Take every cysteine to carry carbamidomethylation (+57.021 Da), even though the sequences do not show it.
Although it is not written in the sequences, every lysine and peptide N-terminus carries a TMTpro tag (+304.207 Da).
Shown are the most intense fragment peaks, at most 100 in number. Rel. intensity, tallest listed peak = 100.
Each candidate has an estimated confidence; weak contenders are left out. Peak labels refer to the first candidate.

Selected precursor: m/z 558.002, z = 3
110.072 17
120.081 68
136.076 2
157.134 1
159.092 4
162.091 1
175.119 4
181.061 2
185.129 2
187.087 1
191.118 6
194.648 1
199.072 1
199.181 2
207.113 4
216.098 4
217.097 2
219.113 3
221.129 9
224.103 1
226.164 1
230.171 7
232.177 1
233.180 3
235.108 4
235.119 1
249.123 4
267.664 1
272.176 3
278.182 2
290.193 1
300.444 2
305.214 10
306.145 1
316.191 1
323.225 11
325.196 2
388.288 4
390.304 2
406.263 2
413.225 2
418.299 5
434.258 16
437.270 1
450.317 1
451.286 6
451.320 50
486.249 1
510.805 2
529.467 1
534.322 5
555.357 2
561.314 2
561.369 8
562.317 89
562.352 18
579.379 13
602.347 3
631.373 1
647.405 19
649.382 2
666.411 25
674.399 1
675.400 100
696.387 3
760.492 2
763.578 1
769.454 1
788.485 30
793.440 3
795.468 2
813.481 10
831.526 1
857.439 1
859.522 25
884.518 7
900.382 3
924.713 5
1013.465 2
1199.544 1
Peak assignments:
y1	451.320
y1^2	226.164
y2	579.379
y2^2	290.193
y3	666.411
y4	813.481
y5	884.518
b1	434.258
b2	562.317
b3	675.400
b4	788.485
b5	859.522
y2-18	561.369
y2-17	562.352
y3-17	649.382
y3-17^2	325.196
y4-18	795.468
a1	406.263
a2	534.322
a3	647.405
a4	760.492
a5	831.526
int. LA-28	157.134
int. LA	185.129
int. AF-28	191.118
int. FS-28	207.113
int. SQ	216.098
int. FS-18	217.097
int. AF	219.113
int. FS	235.108
int. AFS	306.145
immonium F	120.081
whole tag	305.214
Peptide candidates:
* EQILAFSQK (99%)
Mods: only the fixed ones; Explained intensity: 79%; Bond coverage: 8 of 8; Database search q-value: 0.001; Protein match: Carbonic anhydrase 4 (CA4, P22748); Position in protein: 247-255; Order taken from the database: none

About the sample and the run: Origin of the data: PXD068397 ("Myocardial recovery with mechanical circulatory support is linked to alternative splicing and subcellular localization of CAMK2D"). Species of origin: Homo sapiens. Protease for the digest: trypsin. The mass spectrometer was Q Exactive HF-X. Multiply charged fragments may be listed at their singly charged m/z, since the data were charge-deconvoluted.